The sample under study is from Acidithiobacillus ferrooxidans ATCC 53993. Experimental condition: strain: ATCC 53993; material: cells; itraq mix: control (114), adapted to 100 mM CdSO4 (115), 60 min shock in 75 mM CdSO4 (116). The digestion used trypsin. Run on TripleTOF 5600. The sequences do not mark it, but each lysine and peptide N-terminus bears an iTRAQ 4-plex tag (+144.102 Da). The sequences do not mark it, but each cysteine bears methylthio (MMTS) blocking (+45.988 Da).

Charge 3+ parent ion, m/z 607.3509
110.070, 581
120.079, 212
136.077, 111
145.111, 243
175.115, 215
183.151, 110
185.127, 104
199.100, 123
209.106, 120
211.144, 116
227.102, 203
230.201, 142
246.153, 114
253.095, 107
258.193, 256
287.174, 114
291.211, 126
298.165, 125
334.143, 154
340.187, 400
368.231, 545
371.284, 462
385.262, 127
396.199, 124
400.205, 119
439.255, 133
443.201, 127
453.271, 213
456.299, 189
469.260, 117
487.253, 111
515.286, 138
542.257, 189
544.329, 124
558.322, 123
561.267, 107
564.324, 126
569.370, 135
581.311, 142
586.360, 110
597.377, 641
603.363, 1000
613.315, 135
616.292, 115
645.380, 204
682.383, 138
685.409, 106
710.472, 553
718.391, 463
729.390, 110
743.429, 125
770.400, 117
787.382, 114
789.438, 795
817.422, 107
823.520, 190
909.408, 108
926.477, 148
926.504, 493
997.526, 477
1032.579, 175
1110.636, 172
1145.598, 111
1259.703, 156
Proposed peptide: LLPELLAHADFAPLR
Probability: 0.99
Formula: C83[13C]3H138N21[15N]O21; Calculated mass: 1819.0478 Da; Mass error: -9.3 ppm; Intensity explained: 59%; Backbone bonds with an ion: 11 of 14; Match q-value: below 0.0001; Protein: RecBCD enzyme subunit RecC (recC, A0A2W1KEY6); Protein's organism: Acidithiobacillus ferrooxidans; Neutral mass: 1819.031 Da
Ion assignments: {"110.07": "imm H", "120.08": "imm F", "145.11": "whole tag", "183.15": "int. LP-CO", "209.11": "int. AH", "211.14": "int. LP", "227.10": "int. PE", "230.20": "a1", "258.19": "b1", "334.14": "int. ADF", "340.19": "int. LPE", "368.23": "y3-NH3", "371.28": "b2", "385.26": "y3", "453.27": "int. LPEL", "456.30": "y4", "597.38": "b4", "603.36": "y5", "710.47": "b5", "718.39": "y6", "789.44": "y7", "926.48": "y8", "997.53": "y9"}